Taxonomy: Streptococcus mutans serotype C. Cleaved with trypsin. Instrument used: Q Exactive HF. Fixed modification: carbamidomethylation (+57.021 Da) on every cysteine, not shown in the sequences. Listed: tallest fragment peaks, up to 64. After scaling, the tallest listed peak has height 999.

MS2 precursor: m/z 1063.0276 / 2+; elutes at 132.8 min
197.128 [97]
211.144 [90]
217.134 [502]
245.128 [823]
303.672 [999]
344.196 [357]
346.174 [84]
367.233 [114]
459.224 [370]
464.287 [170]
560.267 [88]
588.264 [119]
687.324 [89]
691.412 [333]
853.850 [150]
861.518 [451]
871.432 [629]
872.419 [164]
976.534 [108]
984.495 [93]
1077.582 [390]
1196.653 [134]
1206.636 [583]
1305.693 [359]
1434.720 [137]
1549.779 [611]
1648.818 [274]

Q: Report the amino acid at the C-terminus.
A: Lysine [K].

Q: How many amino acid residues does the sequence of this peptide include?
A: Number of residues: 20.

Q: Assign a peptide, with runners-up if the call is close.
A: MTPFVDEVETDGLGGLFGIK (0.99)

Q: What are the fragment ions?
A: 245.13 internal PF, 1549.78 y15, 1206.64 y12, 217.13 internal PF-CO, 861.52 y9, 1077.58 y11, 459.22 internal PFVD, 1305.69 y13, 344.20 internal PFV, 691.41 y7, 1648.82 y16, 464.29 y4, 1434.72 y14, 588.26 internal PFVDE, 976.53 y10, 346.17 internal TPF

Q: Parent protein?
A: Glutamyl aminopeptidase (pepA, A0AAX1K2Q9), residues 32 to 51.

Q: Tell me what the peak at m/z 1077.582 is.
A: The peak at m/z 1077.582 is the ion y11, which here means the last 11 residues (TDGLGGLFGIK), charge 1+.

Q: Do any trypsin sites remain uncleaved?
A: No, none.

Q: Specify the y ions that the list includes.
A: y4, y7, y9, y10, y11, y12, y13, y14, y15 and y16.